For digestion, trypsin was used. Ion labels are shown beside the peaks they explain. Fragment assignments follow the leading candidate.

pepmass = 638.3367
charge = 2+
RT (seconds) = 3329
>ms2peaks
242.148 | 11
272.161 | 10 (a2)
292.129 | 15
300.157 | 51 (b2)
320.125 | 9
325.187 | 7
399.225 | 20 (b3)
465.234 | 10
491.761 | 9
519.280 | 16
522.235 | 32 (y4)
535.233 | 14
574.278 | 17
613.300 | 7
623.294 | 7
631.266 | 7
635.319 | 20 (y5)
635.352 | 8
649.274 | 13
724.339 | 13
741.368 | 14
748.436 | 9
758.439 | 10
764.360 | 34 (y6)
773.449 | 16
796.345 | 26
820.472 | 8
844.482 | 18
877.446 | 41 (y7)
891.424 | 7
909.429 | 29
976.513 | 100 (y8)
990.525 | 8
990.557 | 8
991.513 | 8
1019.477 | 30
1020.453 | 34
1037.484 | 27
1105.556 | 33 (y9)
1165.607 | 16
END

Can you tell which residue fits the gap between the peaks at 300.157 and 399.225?
Peak-to-peak difference 99.068; matches valine (V), residue mass 99.068.

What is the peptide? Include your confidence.
1) (+57.02)-IEVIEIMTDR 85%

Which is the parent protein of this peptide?
Heterogeneous nuclear ribonucleoprotein A1 (HNRNPA1, P09651), residues 131 to 140; number of other genes with the same peptide: 2.